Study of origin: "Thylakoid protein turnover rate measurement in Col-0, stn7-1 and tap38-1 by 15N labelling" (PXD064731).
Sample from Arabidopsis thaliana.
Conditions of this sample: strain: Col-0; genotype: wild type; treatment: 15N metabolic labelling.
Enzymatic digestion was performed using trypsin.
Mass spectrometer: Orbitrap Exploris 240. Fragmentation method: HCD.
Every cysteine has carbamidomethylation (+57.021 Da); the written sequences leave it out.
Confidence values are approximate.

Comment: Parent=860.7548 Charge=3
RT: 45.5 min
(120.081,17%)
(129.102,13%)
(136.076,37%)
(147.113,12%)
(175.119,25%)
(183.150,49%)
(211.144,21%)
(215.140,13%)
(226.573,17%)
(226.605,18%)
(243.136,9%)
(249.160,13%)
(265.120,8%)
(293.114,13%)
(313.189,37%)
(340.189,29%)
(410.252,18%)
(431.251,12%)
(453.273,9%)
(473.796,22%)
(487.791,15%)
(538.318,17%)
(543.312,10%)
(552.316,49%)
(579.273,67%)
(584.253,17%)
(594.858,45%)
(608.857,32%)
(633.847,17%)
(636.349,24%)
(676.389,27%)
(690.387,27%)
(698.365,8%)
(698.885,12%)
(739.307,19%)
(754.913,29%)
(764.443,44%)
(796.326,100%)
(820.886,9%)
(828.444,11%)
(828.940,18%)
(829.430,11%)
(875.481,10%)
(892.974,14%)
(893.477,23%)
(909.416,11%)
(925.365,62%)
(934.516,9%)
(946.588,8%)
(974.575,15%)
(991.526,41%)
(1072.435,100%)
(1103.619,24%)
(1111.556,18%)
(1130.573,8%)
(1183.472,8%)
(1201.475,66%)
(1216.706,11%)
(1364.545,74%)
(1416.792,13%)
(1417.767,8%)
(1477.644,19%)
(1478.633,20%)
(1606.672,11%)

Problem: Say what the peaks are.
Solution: {"y_1 +R": 175.119, "y_4 +PFC": 579.273, "y_5 +C": 739.307, "y_6 +G": 796.326, "y_7 +E": 925.365, "y_8 +F": 1072.435, "y_9 +E": 1201.475, "y_10 +Y": 1364.545, "y_11 +I": 1477.644, "y_12 +E": 1606.672, "b_4": 410.252, "b_6 +PE": 636.349, "b_7 +K": 764.443, "b_8^2+ +P": 431.251, "b_9 +I": 974.575, "b_9^2+": 487.791, "b_10 +E": 1103.619, "b_10^2+": 552.316, "b_11 +I": 1216.706, "b_11^2+": 608.857, "b_12^2+ +Y": 690.387, "b_13^2+ +E": 754.913, "b_14^2+ +F": 828.444, "b_15^2+ +E": 892.974, "y_9-H2O": 1183.472, "b_10-H2O^2+": 543.312, "a_2": 129.102, "a_9": 946.588, "internal-PI-CO": 183.150, "internal-PI": 211.144, "internal-IE-CO": 215.140, "internal-IE": 243.136, "internal-YE-CO": 265.120, "internal-YE": 293.114, "internal-PIE": 340.189, "internal-PIEI": 453.273, "imm(F)": 120.081, "imm(Y)": 136.076, "b_14^2+ 13C": 828.940, "b_15^2+ 13C": 893.477}

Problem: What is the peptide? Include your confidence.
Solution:
- VGPRPEKPIEIYEFEGCPFCR, confident